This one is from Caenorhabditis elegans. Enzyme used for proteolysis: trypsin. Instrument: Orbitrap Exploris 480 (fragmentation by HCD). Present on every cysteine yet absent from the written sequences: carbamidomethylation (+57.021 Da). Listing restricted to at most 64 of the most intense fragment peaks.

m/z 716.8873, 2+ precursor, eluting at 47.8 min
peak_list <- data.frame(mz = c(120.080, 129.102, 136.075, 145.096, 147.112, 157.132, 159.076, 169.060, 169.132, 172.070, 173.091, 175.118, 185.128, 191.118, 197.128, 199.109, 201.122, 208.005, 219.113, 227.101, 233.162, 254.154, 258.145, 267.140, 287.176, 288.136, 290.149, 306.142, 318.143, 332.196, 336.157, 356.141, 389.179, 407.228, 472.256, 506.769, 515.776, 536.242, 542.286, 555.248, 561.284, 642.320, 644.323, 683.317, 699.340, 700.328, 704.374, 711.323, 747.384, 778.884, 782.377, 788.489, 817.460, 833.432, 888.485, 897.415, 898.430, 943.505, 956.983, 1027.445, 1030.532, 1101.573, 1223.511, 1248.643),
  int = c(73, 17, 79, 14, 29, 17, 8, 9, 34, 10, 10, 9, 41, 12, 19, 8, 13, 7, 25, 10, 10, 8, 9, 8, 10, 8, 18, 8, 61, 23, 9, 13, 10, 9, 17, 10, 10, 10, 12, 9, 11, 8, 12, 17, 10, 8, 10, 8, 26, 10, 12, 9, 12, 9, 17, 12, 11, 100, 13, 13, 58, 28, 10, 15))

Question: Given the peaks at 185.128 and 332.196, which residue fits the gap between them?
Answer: The spacing of 147.068 matches phenylalanine (F), whose residue mass is 147.068.

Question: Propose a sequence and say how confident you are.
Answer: IAFASPVSVDELGK
Est. probability: 99%
Next best: -

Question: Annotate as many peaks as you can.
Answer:
- 120.080: immonium F
- 129.102: y1-H2O
- 147.112: y1
- 157.132: a2
- 159.076: internal AS
- 169.132: internal PV-CO
- 185.128: b2
- 191.118: internal AF-CO
- 197.128: internal PV
- 219.113: internal AF
- 290.149: internal AFA
- 306.142: internal FAS
- 332.196: b3
- 472.256: y9++
- 506.769: y10-H2O++
- 515.776: y10++
- 542.286: y11-H2O++
- 561.284: y5
- 747.384: y7
- 943.505: y9
- 1030.532: y10
- 1101.573: y11
- 1248.643: y12